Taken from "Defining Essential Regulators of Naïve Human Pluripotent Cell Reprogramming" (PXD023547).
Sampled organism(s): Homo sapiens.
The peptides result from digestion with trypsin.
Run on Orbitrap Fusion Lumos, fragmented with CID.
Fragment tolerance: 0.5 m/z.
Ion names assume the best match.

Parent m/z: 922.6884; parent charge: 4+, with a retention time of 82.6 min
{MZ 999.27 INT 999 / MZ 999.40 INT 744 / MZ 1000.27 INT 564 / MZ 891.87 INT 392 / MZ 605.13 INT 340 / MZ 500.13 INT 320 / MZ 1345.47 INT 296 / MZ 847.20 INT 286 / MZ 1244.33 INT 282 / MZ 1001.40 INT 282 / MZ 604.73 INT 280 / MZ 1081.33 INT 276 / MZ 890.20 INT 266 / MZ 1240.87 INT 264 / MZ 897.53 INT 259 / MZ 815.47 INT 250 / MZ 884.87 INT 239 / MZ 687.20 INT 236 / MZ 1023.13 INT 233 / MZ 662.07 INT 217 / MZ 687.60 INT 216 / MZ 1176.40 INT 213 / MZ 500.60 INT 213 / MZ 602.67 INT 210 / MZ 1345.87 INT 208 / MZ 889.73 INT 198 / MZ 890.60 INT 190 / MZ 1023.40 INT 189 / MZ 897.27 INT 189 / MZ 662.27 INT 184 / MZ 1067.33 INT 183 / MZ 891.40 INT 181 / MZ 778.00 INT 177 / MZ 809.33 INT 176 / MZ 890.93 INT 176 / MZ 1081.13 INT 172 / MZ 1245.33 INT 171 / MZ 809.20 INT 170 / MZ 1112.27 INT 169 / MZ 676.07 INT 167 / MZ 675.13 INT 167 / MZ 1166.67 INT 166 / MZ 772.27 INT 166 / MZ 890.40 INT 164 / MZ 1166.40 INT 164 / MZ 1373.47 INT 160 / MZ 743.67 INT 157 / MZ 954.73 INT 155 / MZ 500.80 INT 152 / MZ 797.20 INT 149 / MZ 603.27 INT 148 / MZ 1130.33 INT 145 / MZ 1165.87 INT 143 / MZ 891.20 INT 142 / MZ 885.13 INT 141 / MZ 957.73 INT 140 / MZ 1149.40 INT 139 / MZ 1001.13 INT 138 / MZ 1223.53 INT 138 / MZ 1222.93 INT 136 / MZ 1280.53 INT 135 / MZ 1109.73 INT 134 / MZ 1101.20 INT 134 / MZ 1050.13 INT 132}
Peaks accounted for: 675.13 = y5+, 999.27 = y8+ +PNL, 500.13 = y8++, 1130.33 = y9+ +M, 1244.33 = y10+ +N, 605.13 = b3+ +[TMTpro]-ADN, 604.73 = b7++, 797.20 = b10++ +EQQ, 889.73 = b12++ +NA, 1109.73 = b15++ +FYE, 1165.87 = b16++ +I, 1112.27 = y9-H2O+ or y18++, 1245.33 = y10+ iso1
Ranking:
1) [TMTpro]-ADNNFNK[Succinyl]EQQNAFYEILNMPNLNEEQR - very low, 35%
Observed mass: 3686.724 Da